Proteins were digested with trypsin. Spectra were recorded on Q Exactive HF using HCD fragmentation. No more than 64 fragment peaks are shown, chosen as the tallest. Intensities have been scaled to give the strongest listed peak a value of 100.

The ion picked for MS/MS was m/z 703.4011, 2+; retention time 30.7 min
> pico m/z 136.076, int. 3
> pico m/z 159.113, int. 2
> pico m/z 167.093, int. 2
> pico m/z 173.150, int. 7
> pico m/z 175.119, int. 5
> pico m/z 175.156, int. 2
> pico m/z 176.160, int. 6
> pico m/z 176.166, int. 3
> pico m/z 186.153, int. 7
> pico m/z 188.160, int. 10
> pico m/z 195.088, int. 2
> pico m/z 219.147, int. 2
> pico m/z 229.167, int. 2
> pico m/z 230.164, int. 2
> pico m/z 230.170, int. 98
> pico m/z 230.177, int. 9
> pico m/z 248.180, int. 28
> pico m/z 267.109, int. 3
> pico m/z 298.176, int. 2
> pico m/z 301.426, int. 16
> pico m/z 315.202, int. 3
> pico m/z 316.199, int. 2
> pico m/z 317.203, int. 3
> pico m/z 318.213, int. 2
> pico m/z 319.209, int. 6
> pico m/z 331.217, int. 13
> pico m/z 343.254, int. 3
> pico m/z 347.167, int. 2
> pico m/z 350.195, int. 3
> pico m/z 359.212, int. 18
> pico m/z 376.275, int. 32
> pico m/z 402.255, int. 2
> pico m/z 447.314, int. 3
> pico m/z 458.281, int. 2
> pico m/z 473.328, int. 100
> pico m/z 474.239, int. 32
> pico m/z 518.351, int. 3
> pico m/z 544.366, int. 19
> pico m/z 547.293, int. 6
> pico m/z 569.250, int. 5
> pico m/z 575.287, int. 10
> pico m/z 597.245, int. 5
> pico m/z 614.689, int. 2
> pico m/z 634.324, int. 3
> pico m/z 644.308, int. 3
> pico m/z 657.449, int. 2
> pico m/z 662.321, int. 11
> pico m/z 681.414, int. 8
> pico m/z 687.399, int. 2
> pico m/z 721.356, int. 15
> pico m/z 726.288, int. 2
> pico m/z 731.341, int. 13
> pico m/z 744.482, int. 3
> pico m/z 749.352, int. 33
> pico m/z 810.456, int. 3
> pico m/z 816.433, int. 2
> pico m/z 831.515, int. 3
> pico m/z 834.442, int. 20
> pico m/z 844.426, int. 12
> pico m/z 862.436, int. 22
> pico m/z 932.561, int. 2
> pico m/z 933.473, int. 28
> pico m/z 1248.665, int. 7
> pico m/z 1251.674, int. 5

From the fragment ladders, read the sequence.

The neutral mass of the precursor (m/z 703.4011, 2+) is 1404.788 Da.

Beginning at water plus a proton (19.018), read the y ions from the C-terminus:
y1 376.275: +357.257 = K(+229.16)
y2 473.328: +97.053 = P
y3 544.366: +71.038 = A
y4 657.449: +113.083 = L/I
y5 744.482: +87.033 = S
y6 831.515: +87.033 = S
y7 932.561: +101.046 = T
MH+ - last y ion: 473.23 = possibly D + E, or M(+15.99) + P, after taking off the terminal +229.16 (order not shown)

b ions read from the N-terminal end; the starting point is a proton (1.007):
b1 359.212: +358.205 = E with the terminal +229.16
b2 474.239: +115.027 = D
b3 575.287: +101.048 = T
b4 662.321: +87.034 = S
b5 749.352: +87.031 = S
b6 862.436: +113.084 = L/I
b7 933.473: +71.037 = A
Subtract the last b ion from the whole peptide (MH+, less water): 454.31 = possibly K(+229.16) + P (order not shown)

It matches [+229.1629]-EDTSSLAPK[+229.1629], which is 1404.787 Da by calculation. The ladders do not distinguish L from I.

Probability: 99%
Fragment assignments: y1 at 376.275 | y2 at 473.328 | y3 at 544.366 | y4 at 657.449 | y5 at 744.482 | y6 at 831.515 | y7 at 932.561 | b1 at 359.212 | b2 at 474.239 | b3 at 575.287 | b4 at 662.321 | b5 at 749.352 | b6 at 862.436 | b7 at 933.473 | b4-H2O at 644.308 | b5-H2O at 731.341 | b6-H2O at 844.426 | a1 at 331.217 | a3 at 547.293 | a4 at 634.324 | a5 at 721.356 | a6 at 834.442 | intact tag at 230.170